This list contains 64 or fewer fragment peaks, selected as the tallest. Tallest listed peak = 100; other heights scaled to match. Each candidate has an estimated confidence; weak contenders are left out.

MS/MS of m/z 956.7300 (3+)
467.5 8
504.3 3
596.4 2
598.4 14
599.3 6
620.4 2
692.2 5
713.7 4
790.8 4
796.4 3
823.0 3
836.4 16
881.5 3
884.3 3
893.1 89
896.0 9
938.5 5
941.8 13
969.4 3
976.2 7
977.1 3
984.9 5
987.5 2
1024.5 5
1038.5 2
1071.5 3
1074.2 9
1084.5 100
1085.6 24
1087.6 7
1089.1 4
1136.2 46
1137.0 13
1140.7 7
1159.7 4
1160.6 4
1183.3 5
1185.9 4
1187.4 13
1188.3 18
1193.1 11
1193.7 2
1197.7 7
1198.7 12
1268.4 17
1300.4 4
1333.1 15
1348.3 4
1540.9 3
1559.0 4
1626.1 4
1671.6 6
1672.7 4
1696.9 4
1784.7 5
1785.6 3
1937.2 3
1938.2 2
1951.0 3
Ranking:
* EQNLIPADDSDDDY[Phospho]IPDPEAAGIEW (uncertain, 60%)
* EQNLIPADDS[Phospho]DDDYIPDPEAAGIEW (outside chance, 25%)
Localization is not certain.
Assigned peaks under the best match: 1084.5: y10 | 893.1: b15++ | 1136.2: y20++ | 1085.6: y10 isotope | 1268.4: b23++ | 836.4: b14++ | 598.4: b5 | 941.8: b16++ | 1198.7: b11 | 1197.7: y11 | 1671.6: b14 | 599.3: b5 isotope | 1183.3: b21++ | 1784.7: b15 | 1672.7: b14 isotope | 969.4: y9-H2O | 504.3: y4 | 881.5: b8 | 987.5: y9 | 1038.5: b18-H2O++

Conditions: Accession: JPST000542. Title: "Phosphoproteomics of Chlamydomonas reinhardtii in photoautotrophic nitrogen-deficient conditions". The study asks which phosphorylation events depend on the kinase TAR1 in Chlamydomonas reinhardtii under photoautotrophic nitrogen-deficient conditions with air containing 5% CO2. Wild type, the tar1-1 mutant and a third line (C1, probably a complemented line) were sampled at 0, 0.5 and 6 h, with four replicates each, for phosphoproteomics. Experimental condition: organism: Chlamydomonas reinhardtii; material: cells; medium: photoautotrophic, nitrogen-deficient, air with 5% CO2. The proteins had been digested by trypsin. Acquisition instrument: LTQ Orbitrap. Fragment masses are of low resolution, good to about 0.5 m/z.